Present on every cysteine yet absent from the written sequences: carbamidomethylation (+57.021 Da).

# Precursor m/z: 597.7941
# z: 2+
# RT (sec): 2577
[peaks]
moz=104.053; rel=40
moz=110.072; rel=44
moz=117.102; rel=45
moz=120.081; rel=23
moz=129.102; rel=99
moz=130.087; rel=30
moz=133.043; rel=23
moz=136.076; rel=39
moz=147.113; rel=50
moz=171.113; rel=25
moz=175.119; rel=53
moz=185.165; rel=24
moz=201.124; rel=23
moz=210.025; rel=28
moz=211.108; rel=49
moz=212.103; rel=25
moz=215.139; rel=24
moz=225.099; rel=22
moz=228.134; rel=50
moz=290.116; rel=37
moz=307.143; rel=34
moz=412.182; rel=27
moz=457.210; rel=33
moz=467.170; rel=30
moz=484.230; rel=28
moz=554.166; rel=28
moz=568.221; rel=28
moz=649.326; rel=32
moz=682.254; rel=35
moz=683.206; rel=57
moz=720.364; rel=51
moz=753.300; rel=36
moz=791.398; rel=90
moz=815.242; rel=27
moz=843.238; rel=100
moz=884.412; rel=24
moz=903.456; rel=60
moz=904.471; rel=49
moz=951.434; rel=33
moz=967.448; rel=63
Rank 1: VQPNEAVYM(ox)K
Confidence: 90%
Not ruled out: nothing close
Modifications: oxidation on M9
Formula: C52H83N13O17S
Calculated monoisotopic mass: 1193.5751 Da
Matched intensity: 40%
Cleavages seen: 3 of 9
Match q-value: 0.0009
Protein match: Glucose-6-phosphate 1-dehydrogenase (DPMN_018013, A0A9D4NGH1)
Position in protein: 404-413
Neutral mass: 1193.574 Da
Residues the ladder does not order: V1-Q2, P3-V7, Y8-M9
Assignments: immonium M 104.05; y1-H2O 129.10; y1-NH3 130.09; immonium Y 136.08; y1 147.11; b2-NH3 211.11; b2 228.13; internal PNEA 412.18; y3 457.21; y8 2+ 484.23; b7-H2O 720.36; b8-NH3 884.41; y8-CH4SO 903.46; y8 967.45

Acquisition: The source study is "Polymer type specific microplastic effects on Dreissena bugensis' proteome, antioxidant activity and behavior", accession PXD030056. Organism(s): Dreissena rostriformis bugensis. Digestive gland lysed in urea/thiourea/CHAPS buffer, sonicated, reduced, alkylated and trypsin-digested in solution; nano-LC on PepMap C18 (50 cm) with 170 min gradient; Q Exactive HF-X data-dependent acquisition, top 15. Protein cleavage by trypsin. Instrument for these spectra: Q Exactive HF-X.